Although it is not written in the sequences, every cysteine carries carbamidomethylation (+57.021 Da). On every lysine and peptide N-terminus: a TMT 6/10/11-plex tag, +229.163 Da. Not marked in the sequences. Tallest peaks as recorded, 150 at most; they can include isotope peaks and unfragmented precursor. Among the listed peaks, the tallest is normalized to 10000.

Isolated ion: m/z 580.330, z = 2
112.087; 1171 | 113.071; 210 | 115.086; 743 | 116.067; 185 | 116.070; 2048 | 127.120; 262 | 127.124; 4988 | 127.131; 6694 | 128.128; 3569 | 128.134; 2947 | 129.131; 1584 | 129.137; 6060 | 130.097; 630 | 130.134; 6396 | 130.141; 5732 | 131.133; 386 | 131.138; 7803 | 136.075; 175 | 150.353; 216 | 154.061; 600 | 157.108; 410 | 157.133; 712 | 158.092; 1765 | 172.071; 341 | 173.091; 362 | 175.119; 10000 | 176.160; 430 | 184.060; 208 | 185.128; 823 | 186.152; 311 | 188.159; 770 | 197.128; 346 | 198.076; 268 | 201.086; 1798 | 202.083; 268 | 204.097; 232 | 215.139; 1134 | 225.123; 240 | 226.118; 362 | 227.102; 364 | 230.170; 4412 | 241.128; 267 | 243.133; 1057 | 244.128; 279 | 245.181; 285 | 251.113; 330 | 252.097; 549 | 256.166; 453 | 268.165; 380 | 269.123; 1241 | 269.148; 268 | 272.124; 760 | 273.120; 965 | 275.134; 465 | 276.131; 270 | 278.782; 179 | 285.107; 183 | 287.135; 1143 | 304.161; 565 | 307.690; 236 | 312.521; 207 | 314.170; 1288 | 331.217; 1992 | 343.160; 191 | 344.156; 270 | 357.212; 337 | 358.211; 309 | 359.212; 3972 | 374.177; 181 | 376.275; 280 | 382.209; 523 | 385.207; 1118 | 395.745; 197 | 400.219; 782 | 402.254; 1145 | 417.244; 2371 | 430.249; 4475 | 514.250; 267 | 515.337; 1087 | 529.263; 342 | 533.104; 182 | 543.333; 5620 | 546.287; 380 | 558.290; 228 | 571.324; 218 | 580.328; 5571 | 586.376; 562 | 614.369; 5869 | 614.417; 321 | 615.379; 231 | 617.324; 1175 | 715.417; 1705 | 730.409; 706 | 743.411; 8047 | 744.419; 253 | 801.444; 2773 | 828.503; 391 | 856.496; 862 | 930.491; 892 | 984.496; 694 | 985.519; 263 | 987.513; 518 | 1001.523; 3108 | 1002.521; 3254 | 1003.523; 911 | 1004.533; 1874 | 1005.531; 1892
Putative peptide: EAIAELER
Match probability: 99%
Mods: only the fixed ones; Explained intensity: 79%; Backbone bonds with an ion: 7 of 7; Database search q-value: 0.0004; Species: Homo sapiens; Measured neutral mass: 1158.645 Da; Order not shown by the fragments: none
Ion assignments: 175.119 = y1, 304.161 = y2, 417.244 = y3, 546.287 = y4, 617.324 = y5, 730.409 = y6, 801.444 = y7, 359.212 = b1, 430.249 = b2, 543.333 = b3, 614.369 = b4, 743.411 = b5, 856.496 = b6, 157.108 = y1-H2O, 158.092 = y1-NH3, 287.135 = y2-NH3, 400.219 = y3-NH3, 529.263 = y4-NH3, 331.217 = a1, 402.254 = a2, 515.337 = a3, 586.376 = a4, 715.417 = a5, 828.503 = a6, 571.324 = p-H2O^2, 580.328 = p^2, 157.133 = int AI-CO, 173.091 = int AE-CO, 185.128 = int AI, 201.086 = int AE, 215.139 = int EL-CO, 225.123 = int EL-H2O, 243.133 = int EL, 256.166 = int AIA, 314.170 = int IAE, 385.207 = int AIAE, 112.087 = imm(R-NH3), 230.170 = tag ion, 127.120 = tag reporter, 127.124 = tag reporter, 127.131 = tag reporter, 128.128 = tag reporter, 128.134 = tag reporter, 129.131 = tag reporter, 129.137 = tag reporter, 130.134 = tag reporter, 130.141 = tag reporter, 131.133 = tag reporter, 131.138 = tag reporter, 744.419 = b5 iso1

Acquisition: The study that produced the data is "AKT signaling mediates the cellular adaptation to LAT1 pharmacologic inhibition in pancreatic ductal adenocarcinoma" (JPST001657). Species: Homo sapiens. Recorded for this sample: strain: MIA PaCa-2; material: cells. Protein cleavage by trypsin. Mass spectrometer used: Q Exactive.